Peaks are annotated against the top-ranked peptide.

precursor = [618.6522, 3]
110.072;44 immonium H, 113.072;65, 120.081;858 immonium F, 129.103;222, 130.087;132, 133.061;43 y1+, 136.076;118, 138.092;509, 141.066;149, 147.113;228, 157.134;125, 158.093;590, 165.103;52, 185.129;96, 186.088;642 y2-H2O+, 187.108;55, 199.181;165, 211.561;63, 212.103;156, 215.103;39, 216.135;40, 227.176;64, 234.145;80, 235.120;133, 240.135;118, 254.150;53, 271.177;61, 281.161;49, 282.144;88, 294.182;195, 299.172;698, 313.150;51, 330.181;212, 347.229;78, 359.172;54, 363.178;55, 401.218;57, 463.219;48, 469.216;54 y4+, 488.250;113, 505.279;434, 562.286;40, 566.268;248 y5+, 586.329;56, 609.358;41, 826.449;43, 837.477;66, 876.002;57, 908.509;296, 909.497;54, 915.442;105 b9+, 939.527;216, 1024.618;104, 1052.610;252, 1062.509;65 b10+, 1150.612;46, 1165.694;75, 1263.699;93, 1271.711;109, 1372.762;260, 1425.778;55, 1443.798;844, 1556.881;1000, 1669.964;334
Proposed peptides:
1. AGLSKEDVDFLIPHQAN | 85%
2. other | 15%
Modifications: none
Elemental formula: C82H128N22O27
Theoretical neutral mass: 1852.9319 Da
Precursor mass error: +1.5 ppm
Source protein: Beta-ketoacyl-[acyl-carrier-protein] synthase III 1 (fabHA, O34746)
Protein's organism: Bacillus subtilis
Precursor neutral mass: 1852.935 Da

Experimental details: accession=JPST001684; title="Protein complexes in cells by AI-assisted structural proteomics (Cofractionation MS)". The material is from Bacillus subtilis subsp. subtilis str. 168. Sample conditions: strain: 168. Protease for the digest: trypsin. For these measurements the instrument was Q Exactive.